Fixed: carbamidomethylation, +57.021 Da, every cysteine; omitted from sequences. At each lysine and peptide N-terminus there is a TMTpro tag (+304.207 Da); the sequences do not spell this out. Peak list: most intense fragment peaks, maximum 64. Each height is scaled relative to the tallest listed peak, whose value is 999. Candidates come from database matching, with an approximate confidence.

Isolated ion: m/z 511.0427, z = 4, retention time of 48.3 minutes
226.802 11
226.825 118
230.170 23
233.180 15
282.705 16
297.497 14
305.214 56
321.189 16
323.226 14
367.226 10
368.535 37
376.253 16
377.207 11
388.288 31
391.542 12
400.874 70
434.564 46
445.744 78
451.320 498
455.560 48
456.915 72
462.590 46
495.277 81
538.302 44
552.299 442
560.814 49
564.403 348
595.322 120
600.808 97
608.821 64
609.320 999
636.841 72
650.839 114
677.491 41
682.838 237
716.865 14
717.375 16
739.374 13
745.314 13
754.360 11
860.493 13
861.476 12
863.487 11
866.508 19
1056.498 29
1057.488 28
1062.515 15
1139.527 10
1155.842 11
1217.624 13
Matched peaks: y(1) +K 451.320, y(2) +L 564.403, y(2)^2+ 282.705, y(3) +L 677.491, b(4)^2+ 445.744, b(4)^3+ 297.497, b(5)^2+ +V 495.277, b(6)^2+ +N 552.299, b(6)^3+ 368.535, b(7) +N 1217.624, b(7)^2+ 609.320, b(8)^2+ +M(ox) 682.838, b(8)^3+ 455.560, b(9)^2+ +L 739.374, b(7)-NH3^2+ 600.808, intact tag 305.214
Top candidate: HRYEVNNM(ox)LLK - firm
PTMs: oxidation on M8 | Error: -0.9 ppm | Bond coverage: 7 of 10 | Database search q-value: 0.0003 | Neutral mass: 2040.142 Da | Order not shown by the fragments: H1-E4

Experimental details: Digestion protease: trypsin. For these measurements the instrument was Orbitrap Fusion Lumos.